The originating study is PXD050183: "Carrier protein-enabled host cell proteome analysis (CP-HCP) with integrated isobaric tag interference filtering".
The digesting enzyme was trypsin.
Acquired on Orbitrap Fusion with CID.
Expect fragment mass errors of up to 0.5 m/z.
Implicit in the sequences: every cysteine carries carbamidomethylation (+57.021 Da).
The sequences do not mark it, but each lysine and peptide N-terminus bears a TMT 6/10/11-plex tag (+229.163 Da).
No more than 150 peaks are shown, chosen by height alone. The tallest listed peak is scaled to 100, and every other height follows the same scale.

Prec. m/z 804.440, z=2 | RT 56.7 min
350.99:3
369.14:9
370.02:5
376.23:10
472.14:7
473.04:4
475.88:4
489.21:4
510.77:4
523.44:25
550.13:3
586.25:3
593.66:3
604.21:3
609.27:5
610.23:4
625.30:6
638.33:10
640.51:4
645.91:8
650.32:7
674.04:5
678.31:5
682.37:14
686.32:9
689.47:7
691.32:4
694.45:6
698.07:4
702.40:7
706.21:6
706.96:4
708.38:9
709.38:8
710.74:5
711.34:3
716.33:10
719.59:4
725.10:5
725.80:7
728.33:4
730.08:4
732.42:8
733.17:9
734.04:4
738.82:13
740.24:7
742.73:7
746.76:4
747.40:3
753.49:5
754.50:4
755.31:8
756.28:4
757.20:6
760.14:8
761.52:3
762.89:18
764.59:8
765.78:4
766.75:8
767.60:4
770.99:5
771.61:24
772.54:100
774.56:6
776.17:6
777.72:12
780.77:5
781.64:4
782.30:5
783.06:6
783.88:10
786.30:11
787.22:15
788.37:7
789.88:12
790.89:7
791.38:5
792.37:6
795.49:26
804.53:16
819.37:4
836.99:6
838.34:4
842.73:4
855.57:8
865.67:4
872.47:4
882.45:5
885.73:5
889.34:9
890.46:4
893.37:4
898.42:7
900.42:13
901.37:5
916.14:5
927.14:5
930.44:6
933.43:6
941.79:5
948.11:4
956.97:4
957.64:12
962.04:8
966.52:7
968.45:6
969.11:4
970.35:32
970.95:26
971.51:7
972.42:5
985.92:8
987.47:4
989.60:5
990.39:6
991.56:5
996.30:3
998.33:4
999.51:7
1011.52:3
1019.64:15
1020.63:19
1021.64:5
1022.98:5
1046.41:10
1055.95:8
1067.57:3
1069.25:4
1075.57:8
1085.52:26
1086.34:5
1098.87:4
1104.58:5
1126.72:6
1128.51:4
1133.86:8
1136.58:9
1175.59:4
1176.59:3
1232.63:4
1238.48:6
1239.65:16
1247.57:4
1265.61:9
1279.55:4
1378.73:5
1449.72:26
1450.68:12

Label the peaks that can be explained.
y1	376.23
y2	523.44
y3	638.33
y5	900.42
y6	999.51
y7	1136.58
y8	1265.61
b3	609.27
b4	708.38
b5	855.57
b6	970.35
b7	1085.52
b8	1232.63
y5-H2O	882.45
y8-H2O	1247.57
b7-H2O	1067.57
p-H2O^2	795.49
y5+i	901.37
b7+i	1086.34

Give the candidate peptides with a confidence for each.
IEHVFDDFK, probability 0.90

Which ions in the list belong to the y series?
y1, y2, y3, y5, y6, y7 and y8.

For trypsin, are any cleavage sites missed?
Missed sites: 0.

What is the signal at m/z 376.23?
m/z 376.23, ion y1, the last residue (K), charge 1+.

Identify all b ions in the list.
b3, b4, b5, b6, b7 and b8.